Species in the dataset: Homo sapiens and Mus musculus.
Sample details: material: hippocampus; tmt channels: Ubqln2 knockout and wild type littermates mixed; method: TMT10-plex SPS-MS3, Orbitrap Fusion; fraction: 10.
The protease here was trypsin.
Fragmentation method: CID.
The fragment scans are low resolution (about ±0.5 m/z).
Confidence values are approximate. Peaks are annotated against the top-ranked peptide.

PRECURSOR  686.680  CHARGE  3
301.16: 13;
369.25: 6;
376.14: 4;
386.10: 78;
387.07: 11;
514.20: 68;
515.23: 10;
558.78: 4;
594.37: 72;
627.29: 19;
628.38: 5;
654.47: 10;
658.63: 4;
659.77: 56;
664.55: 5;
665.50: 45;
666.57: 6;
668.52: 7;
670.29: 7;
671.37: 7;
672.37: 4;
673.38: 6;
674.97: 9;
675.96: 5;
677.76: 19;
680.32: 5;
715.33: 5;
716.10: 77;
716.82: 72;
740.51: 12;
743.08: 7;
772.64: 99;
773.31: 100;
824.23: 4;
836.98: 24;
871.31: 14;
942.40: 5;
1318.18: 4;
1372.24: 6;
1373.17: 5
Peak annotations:
386.10 → y(3) +PNR
514.20 → y(4) +Q
627.29 → y(5) +L
740.51 → y(6) +L
871.31 → y(7) +M
301.16 → b(1) +[+229.1629]-A
558.78 → b(9)++
594.37 → b(10)++ +A
659.77 → b(11)++ +M
716.10 → b(12)++ +L
773.31 → b(13)++ +L
836.98 → b(14)++ +Q
715.33 → a(6)
387.07 → y(3) isotope
515.23 → y(4) isotope
628.38 → y(5) isotope
What it could be:
1. [+229.1629]-APGGAC[+57.0215]MQNAMLLQPNR (confidence 99%)
Modified residues: a TMT 6/10/11-plex tag on the N-terminus and carbamidomethylation on C6
Intensity explained: 62%
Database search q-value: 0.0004
Protein: ADP-ribosylhydrolase ARH1 (Adprh, P54923)
Protein positions: 103-119
Measured neutral mass: 2057.018 Da
Residues the ladder does not order: P2-N9, P15-R17